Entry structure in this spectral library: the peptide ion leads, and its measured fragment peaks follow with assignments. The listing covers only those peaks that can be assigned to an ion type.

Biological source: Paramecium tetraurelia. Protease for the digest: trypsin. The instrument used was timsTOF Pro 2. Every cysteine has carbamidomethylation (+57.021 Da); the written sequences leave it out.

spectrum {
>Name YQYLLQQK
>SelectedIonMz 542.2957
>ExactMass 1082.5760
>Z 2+
Masse 84.045, Int. 13 Q-NH3 immonium
Masse 84.081, Int. 5 K-NH3 immonium
Masse 86.097, Int. 40 L/I immonium
Masse 101.071, Int. 6 Q immonium
Masse 129.102, Int. 11 y1-H2O+
Masse 136.075, Int. 100 Y immonium
Masse 258.144, Int. 3 y2-NH3+
Masse 275.102, Int. 13 b2-NH3+
Masse 275.170, Int. 6 y2+
Masse 292.128, Int. 27 b2+
Masse 386.201, Int. 6 y3-NH3+
Masse 403.227, Int. 6 y3+
Masse 516.313, Int. 18 y4+
Masse 518.296, Int. 4 QYLL internal
Masse 629.398, Int. 7 y5+
Masse 792.459, Int. 39 y6+
Masse 903.490, Int. 7 y7-NH3+
}
Confidence in the match: firm, 99%

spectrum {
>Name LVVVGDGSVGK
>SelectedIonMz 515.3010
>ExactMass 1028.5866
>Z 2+
Masse 72.081, Int. 42 V immonium
Masse 84.081, Int. 5 K-NH3 immonium
Masse 86.097, Int. 100 L/I immonium
Masse 129.102, Int. 7 y1-H2O+
Masse 147.111, Int. 10 y1+
Masse 157.096, Int. 7 VG internal
Masse 171.148, Int. 15 VV-CO internal
Masse 185.164, Int. 76 a2+
Masse 199.143, Int. 3 VV internal
Masse 204.134, Int. 5 y2+
Masse 213.159, Int. 71 b2+
Masse 312.225, Int. 8 b3+
Masse 447.253, Int. 16 y5+
Masse 619.299, Int. 62 y7+
Masse 718.367, Int. 45 y8+
Masse 817.437, Int. 71 y9+
}
Confidence in the match: firm, 99%

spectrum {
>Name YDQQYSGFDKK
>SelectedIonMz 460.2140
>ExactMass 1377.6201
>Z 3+
Masse 101.071, Int. 5 Q immonium
Masse 120.081, Int. 14 F immonium
Masse 129.102, Int. 38 y1-H2O+
Masse 130.086, Int. 8 y1-NH3+
Masse 136.076, Int. 100 Y immonium
Masse 147.113, Int. 15 y1+
Masse 244.093, Int. 5 DQ internal
Masse 244.130, Int. 3 DK internal
Masse 251.102, Int. 5 a2+
Masse 257.125, Int. 3 QQ internal
Masse 275.208, Int. 14 y2+
Masse 279.097, Int. 3 b2+
Masse 390.234, Int. 4 y3+
Masse 407.156, Int. 6 b3+
Masse 535.218, Int. 6 b4+
Masse 537.303, Int. 3 y4+
Masse 542.262, Int. 4 y9-NH3++
Masse 594.323, Int. 16 y5+
Masse 681.354, Int. 19 y6+
Masse 844.420, Int. 17 y7+
Masse 955.446, Int. 6 y8-NH3+
}
Confidence in the match: firm, 99%

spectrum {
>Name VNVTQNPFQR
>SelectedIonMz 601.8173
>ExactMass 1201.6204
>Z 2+
Masse 84.045, Int. 11 Q-NH3 immonium
Masse 120.081, Int. 25 F immonium
Masse 175.118, Int. 26 y1+
Masse 186.123, Int. 11 a2+
Masse 197.092, Int. 14 b2-NH3+
Masse 214.119, Int. 100 b2+
Masse 315.164, Int. 7 NVT internal
Masse 547.299, Int. 55 y4+
Masse 661.340, Int. 51 y5+
Masse 789.394, Int. 54 y6+
Masse 890.442, Int. 98 y7+
Masse 989.507, Int. 24 y8+
}
Confidence in the match: firm, 99%

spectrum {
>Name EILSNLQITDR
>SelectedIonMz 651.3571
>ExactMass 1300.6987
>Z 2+
Masse 102.055, Int. 9 a1+
Masse 175.118, Int. 38 y1+
Masse 201.122, Int. 8 LS internal
Masse 215.138, Int. 81 a2+
Masse 243.133, Int. 39 b2+
Masse 391.192, Int. 34 y3+
Masse 504.270, Int. 16 y4+
Masse 632.332, Int. 51 y5+
Masse 745.414, Int. 20 y6+
Masse 859.459, Int. 20 y7+
Masse 946.489, Int. 100 y8+
Masse 1059.561, Int. 80 y9+
}
Confidence in the match: firm, 99%

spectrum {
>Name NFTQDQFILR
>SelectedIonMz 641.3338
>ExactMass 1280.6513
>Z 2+
Masse 120.080, Int. 48 F immonium
Masse 175.118, Int. 19 y1+
Masse 234.122, Int. 60 a2+
Masse 262.117, Int. 14 b2+
Masse 288.202, Int. 13 y2+
Masse 676.411, Int. 30 y5+
Masse 791.434, Int. 42 y6+
Masse 919.484, Int. 17 y7+
Masse 1020.536, Int. 100 y8+
}
Confidence in the match: firm, 99%